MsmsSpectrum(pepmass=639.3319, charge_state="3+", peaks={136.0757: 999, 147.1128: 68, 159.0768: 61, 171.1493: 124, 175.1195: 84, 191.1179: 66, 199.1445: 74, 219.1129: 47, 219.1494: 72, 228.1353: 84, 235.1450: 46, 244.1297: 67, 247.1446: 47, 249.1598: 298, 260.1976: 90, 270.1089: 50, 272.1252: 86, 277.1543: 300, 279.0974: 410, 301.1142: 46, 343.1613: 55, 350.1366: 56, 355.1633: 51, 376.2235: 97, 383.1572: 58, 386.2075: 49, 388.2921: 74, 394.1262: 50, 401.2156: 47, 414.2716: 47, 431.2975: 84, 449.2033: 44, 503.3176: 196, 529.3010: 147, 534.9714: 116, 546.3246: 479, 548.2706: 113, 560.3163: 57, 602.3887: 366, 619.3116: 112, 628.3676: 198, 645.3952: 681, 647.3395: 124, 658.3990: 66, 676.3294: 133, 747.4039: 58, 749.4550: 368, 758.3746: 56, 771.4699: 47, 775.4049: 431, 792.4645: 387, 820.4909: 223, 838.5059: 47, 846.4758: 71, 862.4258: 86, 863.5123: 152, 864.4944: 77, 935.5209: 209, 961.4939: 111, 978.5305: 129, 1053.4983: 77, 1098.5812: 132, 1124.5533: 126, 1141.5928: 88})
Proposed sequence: LYVQDGVYDAFVDK(+43.01)LK (0.90)
Mods: carbamylation on K14; Molecular formula: C89H134N20O27; Monoisotopic mass: 1914.9727 Da; Precursor mass error: +0.6 ppm; Backbone bonds with an ion: 13 of 15; Taxon: Pseudomonas aeruginosa; Observed mass: 1914.974 Da; Order taken from the database: L1-Y2, Q4-D5
Fragment assignments:
Y immonium	136.08
y1	147.11
int(AF-CO)	191.12
int(AF)	219.11
int(FV-CO)	219.15
int(VQ)	228.14
int(FV)	247.14
a2	249.16
y2	260.20
int(DGV)	272.13
b2	277.15
int(YD)	279.10
int(QDG)	301.11
int(VQD)	343.16
int(YDA)	350.14
b3	376.22
int(VDK(+43.01))	386.21
y3-NH3	414.27
y3	431.30
int(VYDA)	449.20
y4-NH3	529.30
y4	546.32
b5	619.31
y5-NH3	628.37
y5	645.40
b6	676.33
a7	747.40
b7-NH3	758.37
b7	775.40
y6	792.46
y7-NH3	846.48
y7	863.51
y8-NH3	961.49
y8	978.53
b9	1053.50
y9-NH3	1124.55
y9	1141.59

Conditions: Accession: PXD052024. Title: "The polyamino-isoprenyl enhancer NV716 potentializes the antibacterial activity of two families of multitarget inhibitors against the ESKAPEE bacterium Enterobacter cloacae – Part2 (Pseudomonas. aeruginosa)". Derived from Pseudomonas aeruginosa BWHPSA046. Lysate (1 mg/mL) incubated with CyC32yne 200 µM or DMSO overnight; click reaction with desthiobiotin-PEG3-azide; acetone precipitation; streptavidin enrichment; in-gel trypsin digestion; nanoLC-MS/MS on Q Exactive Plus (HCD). The sample: strain: PAO1; material: total cell lysate; extract: streptavidin enrichment of desthiobiotin-clicked proteins. Proteolysis was carried out with trypsin. Measured on Q Exactive Plus. Peaks come from MaxQuant's processed lists, in which most multiply charged fragments are given as 1+.